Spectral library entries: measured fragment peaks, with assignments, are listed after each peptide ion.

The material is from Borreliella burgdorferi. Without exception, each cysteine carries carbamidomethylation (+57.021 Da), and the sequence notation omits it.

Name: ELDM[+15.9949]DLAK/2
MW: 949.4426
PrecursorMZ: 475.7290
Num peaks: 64
84.045 162 imm(E-H2O)
84.081 383 imm(K-NH3)
86.097 999 imm(L/I)
87.055 51
88.040 61 imm(D)
102.055 141 a1+
110.072 49
120.081 446
129.066 78
129.102 607 y1-H2O+
130.086 288 y1-NH3+
136.076 53
141.066 47
147.113 421 y1+
171.077 45
173.092 66
175.119 36
178.211 85
187.144 372
197.129 683
199.072 49
200.140 46 y2-H2O+
201.124 44 y2-NH3+
215.139 458 a2+
218.150 292 y2+
225.124 138 b2-H2O+
229.119 42 internal LD
243.134 51 b2+
244.166 129
249.124 201
260.197 46
263.070 107 internal DM[+15.9949]
277.119 77
314.099 43
322.667 88
331.198 66
331.235 117 y3+
340.151 74 b3-H2O+
376.154 35 internal LDM[+15.9949]
378.097 166 internal DM[+15.9949]D
425.719 36
432.248 41
434.725 147
446.261 218 y4+
463.186 36
487.187 55 b4-H2O+
491.182 64 internal LDM[+15.9949]D
498.222 37
507.770 38
529.299 89 y5-CH4SO+
538.216 64
545.330 45
584.201 36
593.298 142 y5+
602.214 157 b5-H2O+
623.307 61
626.315 41
644.326 363 y6-CH4SO+
656.361 38
674.373 187
708.324 439 y6+
803.414 122
817.459 36
821.404 36 y7+
Probability correct: 99%

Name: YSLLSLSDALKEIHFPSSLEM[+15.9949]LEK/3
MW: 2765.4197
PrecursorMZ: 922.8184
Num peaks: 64
110.071 194 imm(H)
120.081 232 imm(F)
129.102 300 y1-H2O+
136.076 480 imm(Y)
147.113 109 y1+
173.129 166 internal SL-CO
178.209 721
187.144 97
199.181 130 internal LL-CO
201.123 200 internal SL
223.108 171 a2+
227.176 146 internal LL
228.135 90
233.093 155 b2-H2O+
243.134 90 internal EI
251.103 269 b2+
258.145 121 y2-H2O+
314.208 123 internal SLL
346.177 747 b3-H2O+
364.188 225 b3+
433.208 86
536.275 96 y4+
564.305 107 b5+
607.220 106
756.455 103
758.413 122
852.436 92 y14++
859.453 267 b15++
878.441 130
932.481 147 b9-H2O+
945.002 127
952.470 104 y8+
957.530 93
985.520 540 y9-CH4SO+
1013.527 143
1031.516 99 y9-H2O+
1041.545 141
1045.550 202
1046.029 281
1049.521 999 y9+
1070.582 190
1094.578 172
1102.069 88 y19++
1102.574 234
1113.585 202 y20-CH4SO++
1117.552 100
1121.579 93
1132.588 253 y10-CH4SO+
1145.584 326 y20++
1170.627 144
1196.589 293 y10+
1202.128 173 y21++
1214.664 92
1241.650 186
1269.646 86 y11-CH4SO+
1270.658 136
1321.709 91
1333.653 217 y11+
1334.650 220 y11+ 13C
1354.735 93
1383.735 96 parent++
1446.718 110 y12+
1512.768 92
1575.771 148 y13+
Probability correct: 99%